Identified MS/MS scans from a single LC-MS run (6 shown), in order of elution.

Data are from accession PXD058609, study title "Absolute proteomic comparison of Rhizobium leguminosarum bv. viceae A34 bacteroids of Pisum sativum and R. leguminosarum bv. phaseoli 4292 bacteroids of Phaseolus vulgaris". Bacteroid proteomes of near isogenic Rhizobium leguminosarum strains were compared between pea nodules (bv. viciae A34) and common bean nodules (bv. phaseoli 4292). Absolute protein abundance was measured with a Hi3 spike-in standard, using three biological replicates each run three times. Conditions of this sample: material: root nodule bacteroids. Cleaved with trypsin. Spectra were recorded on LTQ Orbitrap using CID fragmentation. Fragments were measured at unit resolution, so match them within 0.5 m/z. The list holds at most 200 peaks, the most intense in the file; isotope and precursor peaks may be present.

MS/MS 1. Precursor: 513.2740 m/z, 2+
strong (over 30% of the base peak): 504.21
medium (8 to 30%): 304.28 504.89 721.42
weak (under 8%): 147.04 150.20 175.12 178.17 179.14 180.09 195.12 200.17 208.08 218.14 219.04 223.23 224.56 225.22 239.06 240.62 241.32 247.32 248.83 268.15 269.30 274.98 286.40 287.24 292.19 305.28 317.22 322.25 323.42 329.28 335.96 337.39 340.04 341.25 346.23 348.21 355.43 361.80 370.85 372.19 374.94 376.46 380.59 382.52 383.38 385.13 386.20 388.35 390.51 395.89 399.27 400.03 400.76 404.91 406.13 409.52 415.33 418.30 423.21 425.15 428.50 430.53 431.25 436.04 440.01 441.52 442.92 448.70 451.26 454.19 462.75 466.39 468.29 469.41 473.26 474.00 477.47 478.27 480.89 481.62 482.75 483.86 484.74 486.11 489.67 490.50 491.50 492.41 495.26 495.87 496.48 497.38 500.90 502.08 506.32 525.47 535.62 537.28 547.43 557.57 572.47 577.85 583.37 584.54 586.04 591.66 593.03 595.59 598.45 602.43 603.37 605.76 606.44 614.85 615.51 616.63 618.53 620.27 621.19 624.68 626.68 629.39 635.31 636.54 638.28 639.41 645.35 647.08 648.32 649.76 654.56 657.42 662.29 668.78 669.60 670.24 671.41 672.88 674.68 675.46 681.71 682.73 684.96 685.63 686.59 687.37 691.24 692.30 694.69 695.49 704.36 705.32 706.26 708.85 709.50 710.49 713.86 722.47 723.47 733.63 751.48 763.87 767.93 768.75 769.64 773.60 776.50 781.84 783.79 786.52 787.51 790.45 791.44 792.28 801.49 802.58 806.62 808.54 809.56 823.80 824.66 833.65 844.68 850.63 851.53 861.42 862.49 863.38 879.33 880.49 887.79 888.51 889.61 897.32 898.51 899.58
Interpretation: HSDNAIAVAK - 99%
Calculated mass: 1024.5302 Da; Precursor mass error: +3.2 ppm; Bond coverage: 7 of 9
Assigned peaks: 218.14 (y2), 686.59 (y7), 801.49 (y8), 888.51 (y9), 225.22 (b2), 638.28 (b6), 709.50 (b7), 808.54 (b8), 879.33 (b9), 790.45 (b8-H2O), 504.21 (p-H2O(2+)), 639.41 (b6 13C), 710.49 (b7 13C), 791.44 (b8-H2O 13C), 802.58 (y8 13C), 809.56 (b8 13C), 880.49 (b9 13C), 889.61 (y9 13C)

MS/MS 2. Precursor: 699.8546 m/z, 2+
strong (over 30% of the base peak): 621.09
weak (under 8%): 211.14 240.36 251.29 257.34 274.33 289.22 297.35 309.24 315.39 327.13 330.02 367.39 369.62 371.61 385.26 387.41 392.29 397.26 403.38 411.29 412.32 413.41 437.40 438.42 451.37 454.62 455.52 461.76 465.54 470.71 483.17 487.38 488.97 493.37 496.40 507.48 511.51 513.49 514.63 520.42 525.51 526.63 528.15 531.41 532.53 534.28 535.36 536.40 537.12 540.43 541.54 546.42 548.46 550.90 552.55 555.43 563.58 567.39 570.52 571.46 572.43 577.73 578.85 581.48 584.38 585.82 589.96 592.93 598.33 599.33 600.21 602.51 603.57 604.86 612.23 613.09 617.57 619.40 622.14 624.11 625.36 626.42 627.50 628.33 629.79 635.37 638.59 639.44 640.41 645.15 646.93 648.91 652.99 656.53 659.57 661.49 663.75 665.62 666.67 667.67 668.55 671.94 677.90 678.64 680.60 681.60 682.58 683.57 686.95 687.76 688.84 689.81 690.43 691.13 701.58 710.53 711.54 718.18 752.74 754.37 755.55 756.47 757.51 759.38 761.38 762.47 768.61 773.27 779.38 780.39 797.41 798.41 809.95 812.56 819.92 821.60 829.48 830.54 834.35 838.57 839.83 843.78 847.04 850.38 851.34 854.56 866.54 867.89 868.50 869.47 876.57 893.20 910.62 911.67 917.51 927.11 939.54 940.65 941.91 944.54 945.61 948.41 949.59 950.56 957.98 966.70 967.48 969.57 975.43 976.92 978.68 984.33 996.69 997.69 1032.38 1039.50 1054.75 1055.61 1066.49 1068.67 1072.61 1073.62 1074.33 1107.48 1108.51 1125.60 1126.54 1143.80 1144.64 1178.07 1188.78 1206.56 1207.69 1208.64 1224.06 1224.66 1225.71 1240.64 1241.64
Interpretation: SAPAQDQVAQEVR - 99%
Calculated mass: 1397.6899 Da; Precursor mass error: +3.4 ppm; Bond coverage: 8 of 12
Assigned peaks: 403.38 (y3), 531.41 (y4), 602.51 (y5), 829.48 (y7), 944.54 (y8), 1072.61 (y9), 621.09 (y11(2+)), 1224.66 (b12), 779.38 (b8-H2O), 532.53 (y4 13C), 603.57 (y5 13C), 780.39 (b8-H2O 13C), 830.54 (y7 13C), 945.61 (y8 13C), 1073.62 (y9 13C), 1225.71 (b12 13C)

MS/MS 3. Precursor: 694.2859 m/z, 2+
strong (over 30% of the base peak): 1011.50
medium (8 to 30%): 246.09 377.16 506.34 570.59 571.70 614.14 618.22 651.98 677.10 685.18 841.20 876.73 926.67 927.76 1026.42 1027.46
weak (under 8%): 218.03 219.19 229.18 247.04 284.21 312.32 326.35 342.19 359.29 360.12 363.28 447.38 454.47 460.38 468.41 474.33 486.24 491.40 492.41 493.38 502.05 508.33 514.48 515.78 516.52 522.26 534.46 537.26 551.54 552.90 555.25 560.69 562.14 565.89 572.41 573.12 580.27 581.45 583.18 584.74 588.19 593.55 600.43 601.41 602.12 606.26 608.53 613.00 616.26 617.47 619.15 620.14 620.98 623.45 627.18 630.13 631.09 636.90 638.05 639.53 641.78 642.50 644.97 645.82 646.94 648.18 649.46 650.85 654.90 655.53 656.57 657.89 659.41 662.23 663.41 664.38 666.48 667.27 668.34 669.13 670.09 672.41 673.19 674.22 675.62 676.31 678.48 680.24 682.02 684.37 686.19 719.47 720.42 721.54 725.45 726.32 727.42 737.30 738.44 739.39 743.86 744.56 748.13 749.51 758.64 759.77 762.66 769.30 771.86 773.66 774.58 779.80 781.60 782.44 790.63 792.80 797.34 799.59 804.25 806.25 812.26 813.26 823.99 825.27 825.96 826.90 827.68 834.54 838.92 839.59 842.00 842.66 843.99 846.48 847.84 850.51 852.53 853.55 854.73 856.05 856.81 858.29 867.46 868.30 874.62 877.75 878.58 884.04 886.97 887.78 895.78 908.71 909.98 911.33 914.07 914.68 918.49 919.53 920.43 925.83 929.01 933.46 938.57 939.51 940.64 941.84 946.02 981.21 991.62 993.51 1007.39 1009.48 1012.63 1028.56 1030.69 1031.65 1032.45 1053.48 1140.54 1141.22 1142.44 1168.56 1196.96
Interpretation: NMMPSGM(ox)YPGMR - 98%
Calculated mass: 1386.5553 Da; Precursor mass error: +1.4 ppm; Bond coverage: 4 of 11
Assigned peaks: 363.28 (y3), 1011.50 (y9), 506.34 (y9(2+)), 1142.44 (y10), 571.70 (y10(2+)), 246.09 (b2), 377.16 (b3), 618.22 (b6), 606.26 (y5-NH3), 360.12 (b3-NH3), 911.33 (b8-NH3), 685.18 (p-H2O(2+)), 619.15 (b6 13C), 1012.63 (y9 13C)

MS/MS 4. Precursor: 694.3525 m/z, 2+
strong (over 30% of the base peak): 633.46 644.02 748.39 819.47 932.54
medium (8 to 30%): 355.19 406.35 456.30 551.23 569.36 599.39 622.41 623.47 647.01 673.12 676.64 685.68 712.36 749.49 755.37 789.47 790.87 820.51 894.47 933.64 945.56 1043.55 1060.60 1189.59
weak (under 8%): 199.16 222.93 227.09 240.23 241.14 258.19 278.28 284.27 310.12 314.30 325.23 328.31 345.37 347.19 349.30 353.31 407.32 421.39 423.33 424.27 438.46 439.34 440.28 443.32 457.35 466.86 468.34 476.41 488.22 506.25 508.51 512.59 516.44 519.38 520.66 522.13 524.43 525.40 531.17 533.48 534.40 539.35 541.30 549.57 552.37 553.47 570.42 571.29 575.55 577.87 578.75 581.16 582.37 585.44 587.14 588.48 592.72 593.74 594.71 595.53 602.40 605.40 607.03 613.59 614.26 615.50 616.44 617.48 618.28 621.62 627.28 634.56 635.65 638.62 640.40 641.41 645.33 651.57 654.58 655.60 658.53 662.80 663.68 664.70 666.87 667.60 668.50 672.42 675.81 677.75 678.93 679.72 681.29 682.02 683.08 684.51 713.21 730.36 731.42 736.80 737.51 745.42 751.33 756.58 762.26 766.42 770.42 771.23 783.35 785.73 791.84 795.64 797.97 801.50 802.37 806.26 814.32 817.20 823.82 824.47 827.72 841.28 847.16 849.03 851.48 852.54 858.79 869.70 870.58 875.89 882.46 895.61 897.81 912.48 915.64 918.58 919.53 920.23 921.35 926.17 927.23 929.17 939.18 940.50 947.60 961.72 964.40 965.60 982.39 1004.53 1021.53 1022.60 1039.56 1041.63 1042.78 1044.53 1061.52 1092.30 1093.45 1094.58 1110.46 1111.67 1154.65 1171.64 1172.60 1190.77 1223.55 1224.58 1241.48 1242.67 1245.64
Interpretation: TPEQLADNLGAMK - 99%
Calculated mass: 1386.6813 Da; Precursor mass error: +6.6 ppm; Bond coverage: 11 of 12
Assigned peaks: 278.28 (y2), 349.30 (y3), 406.35 (y4), 519.38 (y5), 633.46 (y6), 748.39 (y7), 819.47 (y8), 932.54 (y9), 1060.60 (y10), 1189.59 (y11), 644.02 (y12(2+)), 199.16 (b2), 456.30 (b4), 569.36 (b5), 640.40 (b6), 755.37 (b7), 1039.56 (b10), 731.42 (y7-NH3), 801.50 (y8-H2O), 1043.55 (y10-NH3), 1171.64 (y11-H2O), 551.23 (b5-H2O), 622.41 (b6-H2O), 1224.58 (b12-NH3), 541.30 (a5), 685.68 (p-H2O(2+)), 407.32 (y4 13C), 457.35 (b4 13C), 570.42 (b5 13C), 634.56 (y6 13C), 749.49 (y7 13C), 820.51 (y8 13C), 933.64 (y9 13C), 1044.53 (y10-NH3 13C), 1061.52 (y10 13C), 1190.77 (y11 13C)

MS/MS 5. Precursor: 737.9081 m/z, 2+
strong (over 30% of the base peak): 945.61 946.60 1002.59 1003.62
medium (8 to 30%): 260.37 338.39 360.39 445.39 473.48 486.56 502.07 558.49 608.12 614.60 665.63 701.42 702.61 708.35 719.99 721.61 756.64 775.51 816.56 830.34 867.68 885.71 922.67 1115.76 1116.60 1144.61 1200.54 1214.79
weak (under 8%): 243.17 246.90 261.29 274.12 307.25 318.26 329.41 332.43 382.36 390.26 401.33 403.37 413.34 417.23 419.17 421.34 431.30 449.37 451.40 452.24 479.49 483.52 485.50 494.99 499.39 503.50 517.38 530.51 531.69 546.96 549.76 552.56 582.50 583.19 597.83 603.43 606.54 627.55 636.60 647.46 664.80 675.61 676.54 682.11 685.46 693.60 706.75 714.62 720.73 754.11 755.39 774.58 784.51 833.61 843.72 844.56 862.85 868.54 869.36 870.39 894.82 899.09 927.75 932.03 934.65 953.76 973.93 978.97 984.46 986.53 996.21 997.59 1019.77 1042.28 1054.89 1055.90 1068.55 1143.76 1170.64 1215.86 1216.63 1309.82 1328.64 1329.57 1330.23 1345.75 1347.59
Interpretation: IFVLGPFSPGQGQK - 99%
Calculated mass: 1473.7980 Da; Precursor mass error: +2.5 ppm; Bond coverage: 9 of 13; Organism: Rhizobium leguminosarum
Assigned peaks: 517.38 (y5), 614.60 (y6), 701.42 (y7), 945.61 (y9), 1002.59 (y10), 502.07 (y10(2+)), 1115.76 (y11), 558.49 (y11(2+)), 1214.79 (y12), 608.12 (y12(2+)), 261.29 (b2), 360.39 (b3), 473.48 (b4), 530.51 (b5), 627.55 (b6), 774.58 (b7), 1143.76 (b11), 499.39 (y5-H2O), 756.64 (b7-H2O), 997.59 (b10-H2O), 445.39 (a4), 833.61 (a8), 702.61 (y7 13C), 946.60 (y9 13C), 1003.62 (y10 13C), 1215.86 (y12 13C)

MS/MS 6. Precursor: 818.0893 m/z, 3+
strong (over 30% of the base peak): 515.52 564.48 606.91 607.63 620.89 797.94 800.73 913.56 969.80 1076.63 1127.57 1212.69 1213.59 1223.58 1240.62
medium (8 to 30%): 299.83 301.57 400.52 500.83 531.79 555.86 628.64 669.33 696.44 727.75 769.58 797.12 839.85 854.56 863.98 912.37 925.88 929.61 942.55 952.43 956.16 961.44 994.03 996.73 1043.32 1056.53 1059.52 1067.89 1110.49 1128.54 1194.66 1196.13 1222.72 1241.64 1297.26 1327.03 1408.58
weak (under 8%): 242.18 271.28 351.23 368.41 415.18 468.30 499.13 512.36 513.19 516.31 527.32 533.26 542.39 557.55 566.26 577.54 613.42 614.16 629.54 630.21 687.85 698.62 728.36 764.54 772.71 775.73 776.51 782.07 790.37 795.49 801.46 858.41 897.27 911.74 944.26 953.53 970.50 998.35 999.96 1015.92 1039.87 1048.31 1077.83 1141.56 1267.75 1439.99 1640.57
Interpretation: AGAANETVDINAIPADAMVLDVGPK - 99%
Calculated mass: 2451.2315 Da; Precursor mass error: +5.9 ppm; Bond coverage: 14 of 24; Organism: Rhizobium leguminosarum
Assigned peaks: 400.52 (y4), 515.52 (y5), 628.64 (y6), 727.75 (y7), 858.41 (y8), 929.61 (y9), 1212.69 (y12), 606.91 (y12(2+)), 271.28 (b4), 942.55 (b10), 1056.53 (b11), 564.48 (b12(2+)), 1240.62 (b13), 620.89 (b13(2+)), 669.33 (b14(2+)), 1408.58 (b15), 797.94 (b17(2+)), 969.80 (b20(2+)), 1076.63 (b22(2+)), 1194.66 (y12-H2O), 1222.72 (b13-H2O), 854.56 (b18-H2O(2+)), 1067.89 (b22-H2O(2+)), 801.46 (a9), 1127.57 (b12 or y22(2+)), 629.54 (y6 13C), 1213.59 (y12 13C), 1241.64 (b13 13C)